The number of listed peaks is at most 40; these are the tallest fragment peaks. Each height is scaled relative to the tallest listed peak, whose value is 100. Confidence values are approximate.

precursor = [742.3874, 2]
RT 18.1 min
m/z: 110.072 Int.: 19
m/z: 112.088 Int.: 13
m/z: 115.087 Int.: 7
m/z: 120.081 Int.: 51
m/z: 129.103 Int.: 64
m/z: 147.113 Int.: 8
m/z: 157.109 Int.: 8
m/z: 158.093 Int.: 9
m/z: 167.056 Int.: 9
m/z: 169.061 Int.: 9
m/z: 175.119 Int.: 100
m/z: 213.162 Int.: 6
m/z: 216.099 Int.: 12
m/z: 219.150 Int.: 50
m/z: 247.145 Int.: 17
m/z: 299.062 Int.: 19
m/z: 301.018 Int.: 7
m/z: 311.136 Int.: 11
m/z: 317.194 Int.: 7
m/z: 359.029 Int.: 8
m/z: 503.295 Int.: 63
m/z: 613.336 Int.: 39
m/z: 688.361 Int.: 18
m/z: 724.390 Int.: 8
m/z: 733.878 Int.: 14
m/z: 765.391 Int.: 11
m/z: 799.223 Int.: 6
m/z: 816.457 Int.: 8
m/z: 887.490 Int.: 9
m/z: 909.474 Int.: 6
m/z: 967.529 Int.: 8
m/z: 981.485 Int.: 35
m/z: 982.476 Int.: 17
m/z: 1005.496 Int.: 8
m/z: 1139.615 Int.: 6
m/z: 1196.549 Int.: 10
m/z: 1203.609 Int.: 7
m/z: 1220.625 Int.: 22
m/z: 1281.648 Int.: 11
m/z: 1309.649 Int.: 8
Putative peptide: FVSQTRFDGSALR [probable, 90%]
Mods: none; Formula: C65H102N20O20; Calculated mass: 1482.7579 Da; Mass error: +1.6 ppm; Intensity explained: 52%; Bond coverage: 4 of 12; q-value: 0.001; Source protein: Lipoprotein (NITMOv2_1176, A0A0K2GAH5); Position in protein: 193-205; Order not fixed by the main ion series: F1-V2, S3-R6, F7-D8, G9-L12
Assigned peaks:
112.088 → imm(R-NH3)
120.081 → imm(F)
157.109 → y1-H2O
158.093 → y1-NH3
175.119 → y1
216.099 → int(SQ)
219.150 → a2
247.145 → b2
503.295 → y5
733.878 → prec-NH3++
765.391 → y7
981.485 → b8
1309.649 → b12

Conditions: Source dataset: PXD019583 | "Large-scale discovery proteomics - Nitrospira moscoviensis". Sample species: Nitrospira moscoviensis. Sample details: strain: M-1; genome: NZ_CP011801.1; material: cells; medium: NOB mineral salts medium with nitrite; setting: membrane bioreactor, steady state; extract: membrane protein fraction (DDM solubilised). The proteins underwent trypsin digestion. Acquisition instrument: Q Exactive.